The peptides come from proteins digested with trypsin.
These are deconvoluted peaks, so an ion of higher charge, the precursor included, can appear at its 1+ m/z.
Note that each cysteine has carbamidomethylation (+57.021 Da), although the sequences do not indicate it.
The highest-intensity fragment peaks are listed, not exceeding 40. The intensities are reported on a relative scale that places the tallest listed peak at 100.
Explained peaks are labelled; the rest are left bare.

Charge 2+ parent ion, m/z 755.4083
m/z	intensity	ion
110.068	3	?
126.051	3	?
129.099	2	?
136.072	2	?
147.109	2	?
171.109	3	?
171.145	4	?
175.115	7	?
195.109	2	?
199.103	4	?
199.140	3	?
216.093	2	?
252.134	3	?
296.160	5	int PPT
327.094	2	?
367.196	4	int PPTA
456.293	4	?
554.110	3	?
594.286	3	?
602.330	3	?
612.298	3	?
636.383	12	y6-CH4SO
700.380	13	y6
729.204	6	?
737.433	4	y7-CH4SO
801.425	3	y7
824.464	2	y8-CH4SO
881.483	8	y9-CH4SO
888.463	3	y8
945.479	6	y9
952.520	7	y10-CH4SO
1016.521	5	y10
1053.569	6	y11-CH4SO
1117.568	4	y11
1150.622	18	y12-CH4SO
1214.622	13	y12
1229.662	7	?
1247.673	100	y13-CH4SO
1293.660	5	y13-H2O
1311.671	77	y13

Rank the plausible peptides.
VVPPTAGSTPPLAM[Oxidation]R (high, 99%)

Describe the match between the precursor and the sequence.
0.0 ppm, based on a calculated m/z of 755.4083.

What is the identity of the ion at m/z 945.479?
Identity of m/z 945.479: y9 - the last 9 residues (GSTPPLAMR), charge 1+.

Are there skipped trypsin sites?
None were missed.